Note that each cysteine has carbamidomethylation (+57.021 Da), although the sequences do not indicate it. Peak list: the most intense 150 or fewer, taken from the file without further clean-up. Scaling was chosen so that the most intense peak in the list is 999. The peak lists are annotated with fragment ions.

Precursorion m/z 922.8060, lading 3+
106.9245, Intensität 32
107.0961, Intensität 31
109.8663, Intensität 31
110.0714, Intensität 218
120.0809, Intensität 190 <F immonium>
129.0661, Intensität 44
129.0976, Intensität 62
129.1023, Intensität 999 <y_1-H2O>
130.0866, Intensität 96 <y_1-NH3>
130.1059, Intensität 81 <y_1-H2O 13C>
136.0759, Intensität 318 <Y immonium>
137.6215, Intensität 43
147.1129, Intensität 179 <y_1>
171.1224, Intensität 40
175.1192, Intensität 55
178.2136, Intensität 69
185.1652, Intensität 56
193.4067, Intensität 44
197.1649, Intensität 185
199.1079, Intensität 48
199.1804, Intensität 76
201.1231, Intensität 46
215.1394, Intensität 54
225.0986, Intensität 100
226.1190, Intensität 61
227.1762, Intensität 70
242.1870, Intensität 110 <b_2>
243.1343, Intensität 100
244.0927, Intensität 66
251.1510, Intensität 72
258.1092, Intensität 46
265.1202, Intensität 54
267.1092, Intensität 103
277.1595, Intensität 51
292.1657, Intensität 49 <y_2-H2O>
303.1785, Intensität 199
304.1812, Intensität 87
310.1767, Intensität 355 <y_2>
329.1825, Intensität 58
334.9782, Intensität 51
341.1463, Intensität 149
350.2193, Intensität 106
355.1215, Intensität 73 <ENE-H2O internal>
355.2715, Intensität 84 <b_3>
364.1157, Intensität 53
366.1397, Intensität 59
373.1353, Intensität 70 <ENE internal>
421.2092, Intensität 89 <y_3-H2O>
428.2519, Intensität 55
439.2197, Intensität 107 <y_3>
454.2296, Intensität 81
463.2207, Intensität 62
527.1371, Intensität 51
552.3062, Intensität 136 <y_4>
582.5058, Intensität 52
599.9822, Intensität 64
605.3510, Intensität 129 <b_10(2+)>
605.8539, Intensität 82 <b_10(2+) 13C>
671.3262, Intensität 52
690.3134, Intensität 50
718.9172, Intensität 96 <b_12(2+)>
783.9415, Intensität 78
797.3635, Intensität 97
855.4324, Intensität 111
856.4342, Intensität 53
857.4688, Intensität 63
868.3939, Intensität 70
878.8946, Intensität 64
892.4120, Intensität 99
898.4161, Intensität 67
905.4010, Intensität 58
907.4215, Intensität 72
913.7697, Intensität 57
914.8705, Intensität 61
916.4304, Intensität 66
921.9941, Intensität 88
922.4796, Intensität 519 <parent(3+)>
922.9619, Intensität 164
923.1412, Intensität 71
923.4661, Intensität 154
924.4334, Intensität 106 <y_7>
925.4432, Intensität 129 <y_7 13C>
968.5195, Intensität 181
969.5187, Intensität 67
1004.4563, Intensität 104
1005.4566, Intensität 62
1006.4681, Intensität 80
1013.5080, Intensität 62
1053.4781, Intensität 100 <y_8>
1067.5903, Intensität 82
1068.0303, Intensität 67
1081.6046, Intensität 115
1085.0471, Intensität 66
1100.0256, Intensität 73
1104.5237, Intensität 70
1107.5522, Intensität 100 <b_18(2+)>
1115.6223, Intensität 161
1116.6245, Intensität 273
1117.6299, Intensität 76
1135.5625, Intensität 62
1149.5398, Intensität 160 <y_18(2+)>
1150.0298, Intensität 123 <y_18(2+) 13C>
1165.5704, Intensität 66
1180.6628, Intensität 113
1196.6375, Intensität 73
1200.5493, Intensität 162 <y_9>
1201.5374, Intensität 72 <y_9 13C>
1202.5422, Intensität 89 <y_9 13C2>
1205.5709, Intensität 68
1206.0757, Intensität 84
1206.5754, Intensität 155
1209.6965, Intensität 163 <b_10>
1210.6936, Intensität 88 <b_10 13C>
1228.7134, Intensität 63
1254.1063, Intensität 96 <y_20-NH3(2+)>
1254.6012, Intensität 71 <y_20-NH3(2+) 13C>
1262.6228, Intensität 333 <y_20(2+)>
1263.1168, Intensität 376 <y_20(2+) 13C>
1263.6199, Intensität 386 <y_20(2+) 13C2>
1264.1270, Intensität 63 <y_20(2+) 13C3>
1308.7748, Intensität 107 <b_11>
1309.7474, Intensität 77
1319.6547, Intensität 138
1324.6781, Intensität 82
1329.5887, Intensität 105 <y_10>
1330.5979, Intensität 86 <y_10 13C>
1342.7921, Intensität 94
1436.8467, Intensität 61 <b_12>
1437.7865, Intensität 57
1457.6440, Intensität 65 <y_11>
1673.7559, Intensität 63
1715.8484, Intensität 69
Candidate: KILLNNRIEDVQEFENEELEYK via the M+1 peak
Conf.: 0.90
Elemental formula: C122H193N31O42 | Share of listed intensity explained: 48% | Precursor neutral mass: 2765.396 Da (M+1 peak) | Residues whose order the peaks leave open: K1-I2, N5-D10, N16-E18

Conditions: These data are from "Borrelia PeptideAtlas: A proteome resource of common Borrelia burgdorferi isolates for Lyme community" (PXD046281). Taxon: Borreliella burgdorferi. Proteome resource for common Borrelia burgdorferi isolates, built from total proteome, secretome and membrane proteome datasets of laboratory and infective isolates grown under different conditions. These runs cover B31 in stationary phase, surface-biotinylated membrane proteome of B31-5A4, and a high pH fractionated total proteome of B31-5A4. The sample: run type: fraction series; strain: B31-5A4; extract: total proteome, high pH reversed-phase fractionation; fraction: fraction 12.